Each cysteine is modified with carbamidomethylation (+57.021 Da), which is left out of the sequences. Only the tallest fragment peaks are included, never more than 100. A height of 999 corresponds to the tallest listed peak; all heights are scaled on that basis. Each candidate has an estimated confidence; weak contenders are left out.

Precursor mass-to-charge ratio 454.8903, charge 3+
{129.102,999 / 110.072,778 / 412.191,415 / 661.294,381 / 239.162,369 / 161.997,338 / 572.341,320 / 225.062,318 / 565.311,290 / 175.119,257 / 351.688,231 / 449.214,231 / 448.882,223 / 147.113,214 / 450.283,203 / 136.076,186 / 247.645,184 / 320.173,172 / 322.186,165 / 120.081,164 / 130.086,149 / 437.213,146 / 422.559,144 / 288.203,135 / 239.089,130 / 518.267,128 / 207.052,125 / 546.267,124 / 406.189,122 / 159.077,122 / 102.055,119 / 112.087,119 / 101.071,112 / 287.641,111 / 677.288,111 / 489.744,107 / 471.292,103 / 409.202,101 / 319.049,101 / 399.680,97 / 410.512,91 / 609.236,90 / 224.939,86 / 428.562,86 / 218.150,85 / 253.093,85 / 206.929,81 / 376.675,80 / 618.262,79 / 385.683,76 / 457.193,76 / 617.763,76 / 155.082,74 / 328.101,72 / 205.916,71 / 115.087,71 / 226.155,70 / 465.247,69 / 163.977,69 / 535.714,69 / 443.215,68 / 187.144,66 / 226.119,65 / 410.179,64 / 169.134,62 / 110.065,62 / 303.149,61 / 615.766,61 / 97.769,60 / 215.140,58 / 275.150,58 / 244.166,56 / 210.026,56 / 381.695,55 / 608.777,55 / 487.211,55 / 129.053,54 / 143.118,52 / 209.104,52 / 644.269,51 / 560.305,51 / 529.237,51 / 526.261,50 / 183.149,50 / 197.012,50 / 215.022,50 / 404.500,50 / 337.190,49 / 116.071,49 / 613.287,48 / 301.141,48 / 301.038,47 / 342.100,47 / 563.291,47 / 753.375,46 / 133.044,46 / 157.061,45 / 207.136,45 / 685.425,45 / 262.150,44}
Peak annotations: 102.055: immonium E, 110.072: immonium H, 112.087: immonium R-NH3, 120.081: immonium F, 129.102: y1-H2O+, 130.086: y1-NH3+, 136.076: immonium Y, 147.113: y1+, 303.149: b2-NH3+, 320.173: b2+, 351.688: y5++, 399.680: b6++, 409.202: y6++, 448.882: parent-H2O+++, 449.214: parent-NH3+++, 450.283: y3+, 457.193: b7++, 529.237: b4-NH3+, 546.267: b4+, 565.311: y4+, 608.777: b9++, 644.269: b5-NH3+, 661.294: b5+
Assignment: RYPEDHDFRK
Conf.: almost certain
PTMs: none
Precursor mass error: +1.0 ppm
Intensity explained: 41%
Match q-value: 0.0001
Source protein: BCLAF1 and THRAP3 family member 3 (Bclaf3, A2AG58)
Position in protein: 222-231
Observed mass: 1361.649 Da
Stretches of unproven order: R1-Y2, P3-E4, F8-R9

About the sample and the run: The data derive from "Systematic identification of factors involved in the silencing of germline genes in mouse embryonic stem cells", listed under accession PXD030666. The sample is from Mus musculus. Recorded for this sample: material: embryonic stem cells; genotype: Usp7 knockout; treatment: anti-USP7 immunoprecipitation; extract: USP7 immunoprecipitate. Protein cleavage by trypsin. Spectrometer: Q Exactive Plus.